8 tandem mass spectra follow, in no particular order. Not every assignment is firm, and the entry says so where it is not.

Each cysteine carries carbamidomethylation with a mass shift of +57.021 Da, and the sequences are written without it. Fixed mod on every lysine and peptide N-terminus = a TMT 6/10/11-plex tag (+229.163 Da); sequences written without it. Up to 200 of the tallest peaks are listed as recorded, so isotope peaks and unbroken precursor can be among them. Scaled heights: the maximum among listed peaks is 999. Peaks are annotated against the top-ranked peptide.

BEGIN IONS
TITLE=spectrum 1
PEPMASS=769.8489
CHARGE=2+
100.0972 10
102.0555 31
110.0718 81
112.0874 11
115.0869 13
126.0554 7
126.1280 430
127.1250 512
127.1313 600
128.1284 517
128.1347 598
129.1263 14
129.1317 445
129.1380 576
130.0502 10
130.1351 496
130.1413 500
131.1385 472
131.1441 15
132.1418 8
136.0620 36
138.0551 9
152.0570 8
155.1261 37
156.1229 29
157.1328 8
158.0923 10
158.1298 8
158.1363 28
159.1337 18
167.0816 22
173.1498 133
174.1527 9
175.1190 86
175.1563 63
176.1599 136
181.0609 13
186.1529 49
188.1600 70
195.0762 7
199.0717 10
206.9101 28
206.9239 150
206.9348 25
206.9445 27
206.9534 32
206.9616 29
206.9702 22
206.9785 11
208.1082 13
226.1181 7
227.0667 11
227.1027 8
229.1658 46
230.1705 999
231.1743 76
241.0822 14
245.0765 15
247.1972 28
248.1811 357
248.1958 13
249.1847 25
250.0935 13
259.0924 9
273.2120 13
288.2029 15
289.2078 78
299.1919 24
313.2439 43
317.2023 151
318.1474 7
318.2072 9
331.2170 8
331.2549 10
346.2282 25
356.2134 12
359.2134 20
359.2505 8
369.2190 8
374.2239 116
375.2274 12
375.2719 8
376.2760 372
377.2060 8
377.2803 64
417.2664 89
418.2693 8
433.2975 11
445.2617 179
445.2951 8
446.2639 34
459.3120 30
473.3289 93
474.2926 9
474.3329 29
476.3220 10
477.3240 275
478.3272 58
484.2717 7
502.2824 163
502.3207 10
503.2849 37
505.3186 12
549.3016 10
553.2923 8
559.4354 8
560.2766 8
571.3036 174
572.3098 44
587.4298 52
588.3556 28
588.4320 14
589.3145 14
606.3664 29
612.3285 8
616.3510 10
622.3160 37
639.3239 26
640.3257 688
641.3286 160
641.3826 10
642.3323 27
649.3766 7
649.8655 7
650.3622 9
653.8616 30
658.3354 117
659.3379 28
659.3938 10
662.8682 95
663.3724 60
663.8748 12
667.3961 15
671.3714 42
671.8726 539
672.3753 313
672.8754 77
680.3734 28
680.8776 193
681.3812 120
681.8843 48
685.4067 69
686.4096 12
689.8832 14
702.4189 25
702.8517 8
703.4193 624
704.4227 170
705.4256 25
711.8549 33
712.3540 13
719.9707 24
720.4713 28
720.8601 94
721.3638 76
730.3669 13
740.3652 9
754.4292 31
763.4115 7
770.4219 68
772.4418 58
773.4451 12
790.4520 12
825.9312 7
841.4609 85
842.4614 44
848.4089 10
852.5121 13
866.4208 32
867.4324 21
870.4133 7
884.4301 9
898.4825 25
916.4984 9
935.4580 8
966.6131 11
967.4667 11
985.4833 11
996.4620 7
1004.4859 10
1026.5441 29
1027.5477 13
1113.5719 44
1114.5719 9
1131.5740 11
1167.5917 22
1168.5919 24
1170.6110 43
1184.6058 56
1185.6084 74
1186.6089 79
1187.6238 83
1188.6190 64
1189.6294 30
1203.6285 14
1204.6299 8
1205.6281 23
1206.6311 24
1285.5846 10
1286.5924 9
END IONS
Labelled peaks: y1 376.2760; y2 477.3240; y3 606.3664; y4 703.4193; y5 870.4133; b1 317.2023; b2 374.2239; b3 445.2617; b4 502.2824; y1-NH3 359.2505; y2-H2O 459.3120; y3-H2O 588.3556; y4-H2O 685.4067; y5-H3PO4 772.4418; y7-H3PO4 996.4620; b2-H2O 356.2134; b4-H2O 484.2717; b5-H3PO4 571.3036; a1 289.2078; a2 346.2282; a3 417.2664; a4 474.2926; parent-H3PO4^2+ 720.8601; Imm-E 102.0555; tag ion 230.1705; reporter 126.1280; reporter 127.1250; reporter 127.1313; reporter 128.1284; reporter 128.1347; reporter 129.1263; reporter 129.1317; reporter 129.1380; reporter 130.1351; reporter 130.1413; reporter 131.1385; reporter 131.1441; reporter isotope 132.1418; tag ion isotope 231.1743; b1 isotope 318.2072; b2 isotope 375.2274; y1 isotope 377.2803; a3 isotope 418.2693; b3 isotope 446.2639; y2 isotope 478.3272; b4 isotope 503.2849; b5-H3PO4 isotope 572.3098; y4-H2O isotope 686.4096; y4 isotope 704.4227; y4 2nd isotope 705.4256; parent-H3PO4^2+ isotope 721.3638; y5-H3PO4 isotope 773.4451
Top hit: SGAGS[Phospho]S[Phospho]PETK (very strong)

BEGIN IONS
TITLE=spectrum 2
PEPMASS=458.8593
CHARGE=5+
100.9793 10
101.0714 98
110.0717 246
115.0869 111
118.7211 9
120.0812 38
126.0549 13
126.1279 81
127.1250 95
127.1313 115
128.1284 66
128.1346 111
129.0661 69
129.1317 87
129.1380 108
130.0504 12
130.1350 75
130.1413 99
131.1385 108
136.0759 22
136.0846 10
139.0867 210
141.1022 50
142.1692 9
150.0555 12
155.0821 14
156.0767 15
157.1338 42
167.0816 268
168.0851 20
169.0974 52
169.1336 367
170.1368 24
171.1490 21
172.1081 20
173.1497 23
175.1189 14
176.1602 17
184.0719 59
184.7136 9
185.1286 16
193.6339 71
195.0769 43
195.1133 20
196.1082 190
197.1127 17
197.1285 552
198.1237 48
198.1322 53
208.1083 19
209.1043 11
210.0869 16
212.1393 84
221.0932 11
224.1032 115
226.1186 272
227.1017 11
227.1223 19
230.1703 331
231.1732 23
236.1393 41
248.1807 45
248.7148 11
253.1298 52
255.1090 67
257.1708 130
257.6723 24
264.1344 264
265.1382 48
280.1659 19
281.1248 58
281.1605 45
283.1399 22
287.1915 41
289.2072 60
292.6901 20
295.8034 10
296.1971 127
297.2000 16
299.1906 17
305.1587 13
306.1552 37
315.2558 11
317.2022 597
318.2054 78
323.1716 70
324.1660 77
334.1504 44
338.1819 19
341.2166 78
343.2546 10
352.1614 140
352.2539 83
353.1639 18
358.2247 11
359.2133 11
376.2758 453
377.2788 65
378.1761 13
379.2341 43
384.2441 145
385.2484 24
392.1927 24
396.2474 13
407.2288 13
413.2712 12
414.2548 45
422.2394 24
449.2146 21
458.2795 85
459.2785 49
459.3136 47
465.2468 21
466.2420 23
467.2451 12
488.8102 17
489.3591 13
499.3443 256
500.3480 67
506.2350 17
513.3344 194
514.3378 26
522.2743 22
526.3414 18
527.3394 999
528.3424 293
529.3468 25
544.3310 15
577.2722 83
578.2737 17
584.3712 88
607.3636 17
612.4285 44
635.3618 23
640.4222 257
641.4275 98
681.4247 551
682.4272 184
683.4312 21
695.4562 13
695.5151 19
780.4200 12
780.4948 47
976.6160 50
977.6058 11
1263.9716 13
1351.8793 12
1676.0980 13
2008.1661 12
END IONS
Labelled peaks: y1 376.2758; y2 513.3344; y2^2+ 257.1708; y3 584.3712; y3^2+ 292.6901; y4 681.4247; y4^2+ 341.2166; y5 780.4948; y7 976.6160; y7^2+ 488.8102; b1 317.2022; b2 414.2548; b3 527.3394; b4 640.4222; y8-NH3^2+ 544.3310; b2-H2O 396.2474; a1 289.2072; a3 499.3443; a4 612.4285; int(AG) 129.0661; int(PA-CO) 141.1022; int(LA-CO) 157.1338; int(PA) 169.0974; int(PV-CO) 169.1336; int(LA) 185.1286; int(PP) 195.1133; int(PV) 197.1285; int(PQ-CO) 198.1237; int(AH) 209.1043; int(PQ) 226.1186; int(PVV) 296.1971; int(PAH) 306.1552; int(PPQ) 323.1716; int(PQPV) 422.2394; Imm-Q 101.0714; Imm-H 110.0717; tag ion 230.1703; reporter 126.1279; reporter 127.1250; reporter 127.1313; reporter 128.1284; reporter 128.1346; reporter 129.1317; reporter 129.1380; reporter 130.1350; reporter 130.1413; reporter 131.1385; int(PV-CO) isotope 170.1368; int(PV) isotope 198.1322; int(PQ) isotope 227.1223; tag ion isotope 231.1732; y2^2+ isotope 257.6723; int(PVV) isotope 297.2000; b1 isotope 318.2054; y1 isotope 377.2788; a3 isotope 500.3480; y2 isotope 514.3378; b3 isotope 528.3424; b3 2nd isotope 529.3468; b4 isotope 641.4275; y4 isotope 682.4272; y4 2nd isotope 683.4312; y7 isotope 977.6058
Top hit: SPLLAGGS[Phospho]PPQPVVPAHK (very strong)

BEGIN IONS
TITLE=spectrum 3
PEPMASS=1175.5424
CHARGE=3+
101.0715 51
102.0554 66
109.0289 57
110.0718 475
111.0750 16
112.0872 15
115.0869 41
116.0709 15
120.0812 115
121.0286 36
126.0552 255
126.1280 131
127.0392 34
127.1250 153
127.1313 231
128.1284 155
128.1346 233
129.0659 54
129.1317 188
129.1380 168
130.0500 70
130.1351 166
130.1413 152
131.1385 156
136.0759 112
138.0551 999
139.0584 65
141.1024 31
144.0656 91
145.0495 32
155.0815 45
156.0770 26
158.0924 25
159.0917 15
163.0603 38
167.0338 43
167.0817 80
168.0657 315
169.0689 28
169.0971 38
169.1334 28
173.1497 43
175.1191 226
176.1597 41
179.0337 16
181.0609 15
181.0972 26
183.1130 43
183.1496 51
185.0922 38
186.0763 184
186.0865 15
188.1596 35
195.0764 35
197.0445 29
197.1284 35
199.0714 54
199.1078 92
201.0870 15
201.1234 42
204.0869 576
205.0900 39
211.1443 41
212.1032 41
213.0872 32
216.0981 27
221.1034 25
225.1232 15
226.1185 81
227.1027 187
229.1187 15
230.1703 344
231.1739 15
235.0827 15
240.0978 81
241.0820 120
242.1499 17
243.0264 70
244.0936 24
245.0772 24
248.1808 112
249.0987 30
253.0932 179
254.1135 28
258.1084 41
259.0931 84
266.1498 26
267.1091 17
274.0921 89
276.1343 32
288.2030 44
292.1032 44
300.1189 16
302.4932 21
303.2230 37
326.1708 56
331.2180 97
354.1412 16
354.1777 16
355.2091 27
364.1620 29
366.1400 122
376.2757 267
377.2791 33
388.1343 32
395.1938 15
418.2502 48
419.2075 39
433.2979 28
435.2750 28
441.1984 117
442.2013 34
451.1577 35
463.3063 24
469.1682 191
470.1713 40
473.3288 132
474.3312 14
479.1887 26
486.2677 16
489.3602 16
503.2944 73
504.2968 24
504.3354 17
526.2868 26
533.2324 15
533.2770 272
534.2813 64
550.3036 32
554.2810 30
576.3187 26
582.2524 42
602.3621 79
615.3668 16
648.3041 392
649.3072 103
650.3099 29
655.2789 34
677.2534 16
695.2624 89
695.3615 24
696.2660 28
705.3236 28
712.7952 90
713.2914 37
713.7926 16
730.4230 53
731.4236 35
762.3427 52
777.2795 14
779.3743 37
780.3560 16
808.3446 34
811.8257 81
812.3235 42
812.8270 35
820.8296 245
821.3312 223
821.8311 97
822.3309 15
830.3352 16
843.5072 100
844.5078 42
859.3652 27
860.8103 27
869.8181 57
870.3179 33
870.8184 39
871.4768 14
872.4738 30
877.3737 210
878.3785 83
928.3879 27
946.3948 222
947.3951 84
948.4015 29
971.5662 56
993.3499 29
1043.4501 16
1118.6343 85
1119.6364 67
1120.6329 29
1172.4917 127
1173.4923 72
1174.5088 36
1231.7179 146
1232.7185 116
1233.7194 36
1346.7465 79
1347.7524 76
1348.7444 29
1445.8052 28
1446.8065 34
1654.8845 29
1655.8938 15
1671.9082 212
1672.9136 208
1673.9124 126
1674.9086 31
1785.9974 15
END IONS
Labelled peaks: none
Top hit: none found

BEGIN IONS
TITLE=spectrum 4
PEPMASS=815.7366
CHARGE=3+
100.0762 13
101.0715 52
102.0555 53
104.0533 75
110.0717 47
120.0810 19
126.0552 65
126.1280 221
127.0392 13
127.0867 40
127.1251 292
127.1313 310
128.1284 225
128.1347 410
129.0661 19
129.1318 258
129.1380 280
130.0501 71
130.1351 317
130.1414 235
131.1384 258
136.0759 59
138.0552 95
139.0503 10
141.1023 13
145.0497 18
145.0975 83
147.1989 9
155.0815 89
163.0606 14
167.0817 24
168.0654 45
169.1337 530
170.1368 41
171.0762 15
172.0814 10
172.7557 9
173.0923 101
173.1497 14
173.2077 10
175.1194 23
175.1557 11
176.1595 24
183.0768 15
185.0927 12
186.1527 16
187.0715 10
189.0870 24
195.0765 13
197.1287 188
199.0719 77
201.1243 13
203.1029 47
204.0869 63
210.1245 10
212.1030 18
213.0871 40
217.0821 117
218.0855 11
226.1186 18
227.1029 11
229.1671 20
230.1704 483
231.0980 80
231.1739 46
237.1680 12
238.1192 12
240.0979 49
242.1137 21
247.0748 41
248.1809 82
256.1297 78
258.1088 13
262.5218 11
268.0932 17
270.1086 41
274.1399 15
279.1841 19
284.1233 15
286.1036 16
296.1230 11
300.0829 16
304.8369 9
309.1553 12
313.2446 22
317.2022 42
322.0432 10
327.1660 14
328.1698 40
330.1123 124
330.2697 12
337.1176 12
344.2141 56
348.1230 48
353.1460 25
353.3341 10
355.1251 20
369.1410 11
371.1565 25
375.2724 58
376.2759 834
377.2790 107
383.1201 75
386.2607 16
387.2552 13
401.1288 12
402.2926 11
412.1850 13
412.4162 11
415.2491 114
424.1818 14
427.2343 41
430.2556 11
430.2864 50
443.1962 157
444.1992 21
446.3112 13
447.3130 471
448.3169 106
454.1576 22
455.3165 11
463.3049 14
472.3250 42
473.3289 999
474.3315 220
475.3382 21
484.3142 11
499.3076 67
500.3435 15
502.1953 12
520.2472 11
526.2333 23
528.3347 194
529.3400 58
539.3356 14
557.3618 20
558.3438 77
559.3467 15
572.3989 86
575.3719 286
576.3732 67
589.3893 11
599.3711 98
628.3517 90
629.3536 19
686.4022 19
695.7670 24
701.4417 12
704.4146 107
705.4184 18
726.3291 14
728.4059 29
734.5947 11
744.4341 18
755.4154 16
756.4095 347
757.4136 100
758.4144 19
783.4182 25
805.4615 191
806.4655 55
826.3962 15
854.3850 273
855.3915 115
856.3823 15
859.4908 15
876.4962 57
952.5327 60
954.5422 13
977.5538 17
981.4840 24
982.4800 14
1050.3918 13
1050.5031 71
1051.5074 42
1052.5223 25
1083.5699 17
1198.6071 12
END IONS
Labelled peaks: y1 376.2759; y2 447.3130; y3 575.3719; y4 704.4146; y5 805.4615; y6 876.4962; y7 977.5538; b1 317.2022; b2 430.2864; b4 726.3291; b5 854.3850; b7 1050.5031; y3-H2O 557.3618; y3-NH3 558.3438; y4-H2O 686.4022; b3-H3PO4 499.3076; b4-H3PO4 628.3517; b5-H3PO4 756.4095; b7-H3PO4 952.5327; b8-H3PO4 1083.5699; b9-H3PO4 1198.6071; a2 402.2926; a5 826.3962; int(TAT-H2O) 256.1297; int(TAT) 274.1399; int(PVM) 328.1698; int(MDT-H2O) 330.1123; int(MDT) 348.1230; int(PVMD) 443.1962; Imm-Q 101.0715; Imm-E 102.0555; Imm-M 104.0533; tag ion 230.1704; reporter 126.1280; reporter 127.1251; reporter 127.1313; reporter 128.1284; reporter 128.1347; reporter 129.1318; reporter 129.1380; reporter 130.1351; reporter 130.1414; reporter 131.1384; tag ion isotope 231.1739; y1 isotope 377.2790; int(PVMD) isotope 444.1992; y2 isotope 448.3169; y3-NH3 isotope 559.3467; y3 isotope 576.3732; b4-H3PO4 isotope 629.3536; y4 isotope 705.4184; b5-H3PO4 isotope 757.4136; b5-H3PO4 2nd isotope 758.4144; y5 isotope 806.4655; b5 isotope 855.3915; b5 2nd isotope 856.3823; b7 isotope 1051.5074; b7 2nd isotope 1052.5223
Top hit: SLS[Phospho]EQPVMDTATATEQAK (very strong)

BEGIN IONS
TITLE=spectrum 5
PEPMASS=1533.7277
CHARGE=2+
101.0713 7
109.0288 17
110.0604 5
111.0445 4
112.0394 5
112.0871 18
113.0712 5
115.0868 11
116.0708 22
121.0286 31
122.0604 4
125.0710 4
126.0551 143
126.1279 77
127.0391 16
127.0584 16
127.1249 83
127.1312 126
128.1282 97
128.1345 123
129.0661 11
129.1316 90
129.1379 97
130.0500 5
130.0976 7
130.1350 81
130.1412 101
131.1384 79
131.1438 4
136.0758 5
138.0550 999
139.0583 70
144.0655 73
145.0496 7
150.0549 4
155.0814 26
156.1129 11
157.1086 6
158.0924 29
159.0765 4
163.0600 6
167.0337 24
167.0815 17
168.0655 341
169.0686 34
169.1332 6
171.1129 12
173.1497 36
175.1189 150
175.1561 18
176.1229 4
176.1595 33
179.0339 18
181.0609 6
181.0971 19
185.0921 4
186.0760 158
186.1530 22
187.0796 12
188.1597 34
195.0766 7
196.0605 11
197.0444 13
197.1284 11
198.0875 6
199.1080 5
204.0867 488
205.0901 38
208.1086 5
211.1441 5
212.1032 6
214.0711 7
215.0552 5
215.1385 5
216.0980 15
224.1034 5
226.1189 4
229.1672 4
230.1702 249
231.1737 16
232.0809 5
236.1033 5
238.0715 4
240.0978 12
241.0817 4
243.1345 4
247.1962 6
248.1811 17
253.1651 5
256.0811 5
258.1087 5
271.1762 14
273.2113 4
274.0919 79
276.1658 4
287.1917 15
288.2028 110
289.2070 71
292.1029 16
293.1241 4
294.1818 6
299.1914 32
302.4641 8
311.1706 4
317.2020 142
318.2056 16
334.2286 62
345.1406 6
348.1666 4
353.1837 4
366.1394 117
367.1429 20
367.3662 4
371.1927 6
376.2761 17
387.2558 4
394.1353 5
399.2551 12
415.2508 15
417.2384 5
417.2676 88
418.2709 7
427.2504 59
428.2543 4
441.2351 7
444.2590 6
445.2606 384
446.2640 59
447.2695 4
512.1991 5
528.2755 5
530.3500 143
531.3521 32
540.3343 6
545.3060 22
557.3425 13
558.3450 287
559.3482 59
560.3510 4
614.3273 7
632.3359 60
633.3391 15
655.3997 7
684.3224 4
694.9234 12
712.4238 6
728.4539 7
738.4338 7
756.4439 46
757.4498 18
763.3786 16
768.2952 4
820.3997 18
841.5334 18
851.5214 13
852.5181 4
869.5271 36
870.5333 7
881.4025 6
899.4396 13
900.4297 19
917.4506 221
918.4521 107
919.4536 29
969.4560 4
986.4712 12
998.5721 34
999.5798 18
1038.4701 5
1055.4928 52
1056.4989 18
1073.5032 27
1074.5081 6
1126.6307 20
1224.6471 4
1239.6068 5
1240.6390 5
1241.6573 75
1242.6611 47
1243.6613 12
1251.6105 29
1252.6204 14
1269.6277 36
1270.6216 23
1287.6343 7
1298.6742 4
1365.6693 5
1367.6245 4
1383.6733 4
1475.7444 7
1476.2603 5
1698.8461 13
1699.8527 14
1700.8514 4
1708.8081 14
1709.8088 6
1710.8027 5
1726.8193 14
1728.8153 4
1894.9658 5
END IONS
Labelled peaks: none
Top hit: unidentified

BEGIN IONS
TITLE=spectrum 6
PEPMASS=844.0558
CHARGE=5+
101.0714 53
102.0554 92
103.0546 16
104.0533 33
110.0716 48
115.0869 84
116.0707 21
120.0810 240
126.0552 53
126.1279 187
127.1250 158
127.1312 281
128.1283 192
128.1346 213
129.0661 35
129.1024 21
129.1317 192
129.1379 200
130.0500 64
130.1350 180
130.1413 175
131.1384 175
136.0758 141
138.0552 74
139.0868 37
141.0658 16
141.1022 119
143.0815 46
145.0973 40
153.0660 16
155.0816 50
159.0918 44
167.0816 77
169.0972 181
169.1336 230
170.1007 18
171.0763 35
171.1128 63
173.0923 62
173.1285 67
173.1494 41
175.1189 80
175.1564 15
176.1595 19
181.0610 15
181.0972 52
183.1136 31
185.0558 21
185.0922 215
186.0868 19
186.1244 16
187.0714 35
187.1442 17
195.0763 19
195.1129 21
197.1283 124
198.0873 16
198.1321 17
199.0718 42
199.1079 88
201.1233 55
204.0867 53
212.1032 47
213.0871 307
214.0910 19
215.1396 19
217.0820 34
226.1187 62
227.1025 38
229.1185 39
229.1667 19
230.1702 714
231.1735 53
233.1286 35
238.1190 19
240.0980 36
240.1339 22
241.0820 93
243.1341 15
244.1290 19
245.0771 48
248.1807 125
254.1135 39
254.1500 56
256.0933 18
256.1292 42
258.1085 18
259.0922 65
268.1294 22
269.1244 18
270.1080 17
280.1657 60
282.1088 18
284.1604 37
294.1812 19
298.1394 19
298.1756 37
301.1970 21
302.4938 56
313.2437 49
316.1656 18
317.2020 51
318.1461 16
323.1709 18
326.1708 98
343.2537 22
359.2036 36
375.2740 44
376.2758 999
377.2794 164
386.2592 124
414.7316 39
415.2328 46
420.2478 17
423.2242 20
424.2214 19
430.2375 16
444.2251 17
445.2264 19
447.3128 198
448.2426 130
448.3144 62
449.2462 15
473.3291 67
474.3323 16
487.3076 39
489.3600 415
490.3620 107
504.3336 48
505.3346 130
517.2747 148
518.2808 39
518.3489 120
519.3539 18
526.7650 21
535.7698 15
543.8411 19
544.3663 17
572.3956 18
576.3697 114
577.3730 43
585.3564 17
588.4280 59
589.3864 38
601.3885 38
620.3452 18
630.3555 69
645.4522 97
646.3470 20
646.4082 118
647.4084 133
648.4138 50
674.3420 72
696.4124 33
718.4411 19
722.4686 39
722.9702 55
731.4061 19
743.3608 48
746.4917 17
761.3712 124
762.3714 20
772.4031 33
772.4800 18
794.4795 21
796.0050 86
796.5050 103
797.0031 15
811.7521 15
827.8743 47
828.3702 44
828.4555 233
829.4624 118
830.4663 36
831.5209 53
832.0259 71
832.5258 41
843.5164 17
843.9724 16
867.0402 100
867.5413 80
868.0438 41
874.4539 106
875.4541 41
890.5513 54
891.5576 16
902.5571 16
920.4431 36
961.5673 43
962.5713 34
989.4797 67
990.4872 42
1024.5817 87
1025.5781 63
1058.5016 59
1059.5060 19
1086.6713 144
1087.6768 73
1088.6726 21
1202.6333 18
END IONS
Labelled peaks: none
Top hit: unidentified

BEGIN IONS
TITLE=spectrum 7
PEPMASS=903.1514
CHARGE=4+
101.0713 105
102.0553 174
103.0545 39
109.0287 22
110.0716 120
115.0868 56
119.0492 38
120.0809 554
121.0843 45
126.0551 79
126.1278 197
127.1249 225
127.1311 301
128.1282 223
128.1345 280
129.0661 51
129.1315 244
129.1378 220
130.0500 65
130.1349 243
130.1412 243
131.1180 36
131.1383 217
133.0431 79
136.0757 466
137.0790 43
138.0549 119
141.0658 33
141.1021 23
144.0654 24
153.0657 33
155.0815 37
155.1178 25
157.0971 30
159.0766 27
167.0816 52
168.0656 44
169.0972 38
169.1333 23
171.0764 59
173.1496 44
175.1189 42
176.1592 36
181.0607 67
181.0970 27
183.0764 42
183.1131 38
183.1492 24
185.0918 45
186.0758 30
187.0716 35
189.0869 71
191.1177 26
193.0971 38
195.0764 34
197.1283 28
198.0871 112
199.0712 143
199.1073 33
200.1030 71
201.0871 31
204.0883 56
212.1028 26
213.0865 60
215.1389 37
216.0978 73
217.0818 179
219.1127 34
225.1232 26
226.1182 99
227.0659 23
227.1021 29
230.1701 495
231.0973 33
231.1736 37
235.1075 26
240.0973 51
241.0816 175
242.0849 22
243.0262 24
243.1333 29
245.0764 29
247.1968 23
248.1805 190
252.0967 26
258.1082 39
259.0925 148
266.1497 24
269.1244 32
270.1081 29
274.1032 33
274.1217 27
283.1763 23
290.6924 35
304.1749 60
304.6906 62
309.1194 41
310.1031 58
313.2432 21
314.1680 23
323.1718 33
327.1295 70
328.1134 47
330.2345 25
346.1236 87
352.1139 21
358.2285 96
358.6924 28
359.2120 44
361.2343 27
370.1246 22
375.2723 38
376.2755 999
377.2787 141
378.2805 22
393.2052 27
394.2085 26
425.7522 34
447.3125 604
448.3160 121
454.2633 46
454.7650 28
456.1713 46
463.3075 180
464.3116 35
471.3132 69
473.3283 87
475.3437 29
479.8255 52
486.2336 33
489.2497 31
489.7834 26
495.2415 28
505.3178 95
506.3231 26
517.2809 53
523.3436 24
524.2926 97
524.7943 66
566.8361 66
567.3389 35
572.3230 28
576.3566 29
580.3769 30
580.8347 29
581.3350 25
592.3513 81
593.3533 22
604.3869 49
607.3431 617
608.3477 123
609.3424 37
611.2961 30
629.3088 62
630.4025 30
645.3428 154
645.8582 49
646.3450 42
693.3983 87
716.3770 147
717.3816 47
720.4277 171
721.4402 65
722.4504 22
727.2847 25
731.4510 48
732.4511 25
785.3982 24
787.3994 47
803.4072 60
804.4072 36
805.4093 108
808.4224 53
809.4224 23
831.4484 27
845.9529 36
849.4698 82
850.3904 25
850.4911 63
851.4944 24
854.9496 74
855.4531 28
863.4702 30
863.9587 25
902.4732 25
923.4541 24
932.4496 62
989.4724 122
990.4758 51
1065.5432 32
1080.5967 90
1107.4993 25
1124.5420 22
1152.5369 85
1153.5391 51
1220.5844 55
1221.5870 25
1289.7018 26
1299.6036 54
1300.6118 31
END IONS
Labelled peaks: none
Top hit: no confident match

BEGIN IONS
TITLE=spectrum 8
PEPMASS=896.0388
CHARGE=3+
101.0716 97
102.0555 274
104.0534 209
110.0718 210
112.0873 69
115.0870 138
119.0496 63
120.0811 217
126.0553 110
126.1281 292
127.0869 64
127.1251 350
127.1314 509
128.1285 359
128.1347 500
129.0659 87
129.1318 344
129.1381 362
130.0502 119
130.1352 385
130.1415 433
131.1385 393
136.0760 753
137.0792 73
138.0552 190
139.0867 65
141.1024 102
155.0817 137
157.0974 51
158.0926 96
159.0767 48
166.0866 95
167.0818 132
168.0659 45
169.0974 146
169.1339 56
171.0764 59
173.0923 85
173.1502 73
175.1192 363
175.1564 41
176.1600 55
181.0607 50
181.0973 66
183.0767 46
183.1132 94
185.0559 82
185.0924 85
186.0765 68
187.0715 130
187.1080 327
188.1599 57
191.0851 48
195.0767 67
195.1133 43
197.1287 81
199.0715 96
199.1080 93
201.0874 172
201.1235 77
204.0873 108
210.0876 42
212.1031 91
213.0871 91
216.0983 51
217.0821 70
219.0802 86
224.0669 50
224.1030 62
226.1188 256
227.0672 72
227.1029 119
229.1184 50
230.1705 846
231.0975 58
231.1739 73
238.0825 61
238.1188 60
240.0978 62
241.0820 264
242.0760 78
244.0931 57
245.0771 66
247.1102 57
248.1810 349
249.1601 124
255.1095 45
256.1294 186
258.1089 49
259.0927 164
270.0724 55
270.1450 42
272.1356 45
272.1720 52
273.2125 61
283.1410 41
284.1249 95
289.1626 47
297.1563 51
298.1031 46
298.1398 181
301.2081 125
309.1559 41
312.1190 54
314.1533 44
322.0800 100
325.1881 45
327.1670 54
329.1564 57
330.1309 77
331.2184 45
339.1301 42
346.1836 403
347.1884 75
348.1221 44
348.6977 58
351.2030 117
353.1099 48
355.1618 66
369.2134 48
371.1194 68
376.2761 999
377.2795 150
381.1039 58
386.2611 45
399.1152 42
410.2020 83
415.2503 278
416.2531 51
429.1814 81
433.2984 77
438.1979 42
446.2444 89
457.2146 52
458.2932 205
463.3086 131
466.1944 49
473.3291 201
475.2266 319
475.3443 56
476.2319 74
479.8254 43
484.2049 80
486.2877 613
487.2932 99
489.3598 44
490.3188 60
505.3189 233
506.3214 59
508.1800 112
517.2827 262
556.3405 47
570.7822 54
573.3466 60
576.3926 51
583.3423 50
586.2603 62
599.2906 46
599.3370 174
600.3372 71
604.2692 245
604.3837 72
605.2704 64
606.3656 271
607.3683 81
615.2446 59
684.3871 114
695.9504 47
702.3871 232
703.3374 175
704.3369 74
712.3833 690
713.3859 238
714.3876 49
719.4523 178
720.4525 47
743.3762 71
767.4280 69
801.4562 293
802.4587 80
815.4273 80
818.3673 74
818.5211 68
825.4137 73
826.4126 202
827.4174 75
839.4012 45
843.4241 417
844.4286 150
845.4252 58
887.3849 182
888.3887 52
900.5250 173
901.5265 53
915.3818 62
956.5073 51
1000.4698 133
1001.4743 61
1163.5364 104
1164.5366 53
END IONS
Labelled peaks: none
Top hit: none found

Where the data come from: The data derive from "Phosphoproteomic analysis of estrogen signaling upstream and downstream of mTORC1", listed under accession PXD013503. The sample is from Homo sapiens. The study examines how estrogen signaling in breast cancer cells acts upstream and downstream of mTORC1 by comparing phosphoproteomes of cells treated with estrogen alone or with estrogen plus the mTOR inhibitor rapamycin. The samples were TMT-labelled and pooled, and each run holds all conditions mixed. The instrument used was Q Exactive.